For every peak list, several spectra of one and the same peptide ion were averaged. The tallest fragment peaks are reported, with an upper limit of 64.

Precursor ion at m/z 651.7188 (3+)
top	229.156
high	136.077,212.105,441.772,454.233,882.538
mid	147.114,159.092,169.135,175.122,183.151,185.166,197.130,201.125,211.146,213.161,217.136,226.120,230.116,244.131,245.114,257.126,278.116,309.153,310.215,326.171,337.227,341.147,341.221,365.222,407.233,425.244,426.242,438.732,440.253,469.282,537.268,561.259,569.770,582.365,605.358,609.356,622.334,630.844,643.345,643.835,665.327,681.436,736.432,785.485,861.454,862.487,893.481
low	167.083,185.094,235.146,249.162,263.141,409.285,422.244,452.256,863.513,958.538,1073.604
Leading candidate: VLQQLVYNLPPDITLVK - 0.99
Intensity explained: 40%
What each peak is:
y1 147.114
y7 785.485
y8 882.538
y8²⁺ 441.772
b2 213.161
b3 341.221
b4 469.282
b5 582.365
b6 681.436
b8 958.538
y2-NH3 229.156
y15-NH3²⁺ 862.487
b4-NH3 452.256
a2 185.166
internal PDI 326.171
internal NLPP 422.244
Imm-Y 136.077

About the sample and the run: Derived from Escherichia coli. Fragmentation = HCD.